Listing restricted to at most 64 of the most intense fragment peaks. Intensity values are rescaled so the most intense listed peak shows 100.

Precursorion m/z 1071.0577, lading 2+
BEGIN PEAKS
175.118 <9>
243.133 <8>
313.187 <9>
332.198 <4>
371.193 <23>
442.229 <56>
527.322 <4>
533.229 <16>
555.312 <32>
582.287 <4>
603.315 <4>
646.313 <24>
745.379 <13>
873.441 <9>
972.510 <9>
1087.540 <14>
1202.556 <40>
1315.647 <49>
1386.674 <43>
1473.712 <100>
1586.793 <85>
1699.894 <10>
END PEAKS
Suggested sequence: LEQAILSALDDVQVLNEDR (prob. 99%)
Modified residues: none
Chemical formula: C91H153N25O34
Calculated mass: 2140.1012 Da
Matched intensity: 97%
Bonds covered: 15 of 18
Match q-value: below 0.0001
Source protein: NAD-specific glutamate dehydrogenase (gdhB, Q88L55)
Residues: 728-746
Precursor neutral mass: 2140.101 Da
Residues whose order the peaks leave open: L1-E2, N16-D18
Annotated peaks:
BEGIN PEAKS
175.118 <9> <y1>
243.133 <8> <b2>
313.187 <9> <QAI internal>
332.198 <4> <?>
371.193 <23> <b3>
442.229 <56> <b4>
527.322 <4> <?>
533.229 <16> <y4>
555.312 <32> <b5>
582.287 <4> <?>
603.315 <4> <?>
646.313 <24> <y5>
745.379 <13> <y6>
873.441 <9> <y7>
972.510 <9> <y8>
1087.540 <14> <y9>
1202.556 <40> <y10>
1315.647 <49> <y11>
1386.674 <43> <y12>
1473.712 <100> <y13>
1586.793 <85> <y14>
1699.894 <10> <y15>
END PEAKS

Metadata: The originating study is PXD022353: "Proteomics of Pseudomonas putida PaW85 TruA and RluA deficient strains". Sampled organism(s): Pseudomonas putida KT2440. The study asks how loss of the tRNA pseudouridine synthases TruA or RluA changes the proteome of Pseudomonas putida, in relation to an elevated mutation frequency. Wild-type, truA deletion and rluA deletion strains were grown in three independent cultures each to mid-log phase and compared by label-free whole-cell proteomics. Recorded for this sample: strain: PaW85 (KT2440 isogenic); material: whole cells; genotype: truA deletion; medium: M9 glucose + casamino acids; time: mid-log phase. Digestion enzyme: trypsin. Recorded on LTQ Orbitrap XL.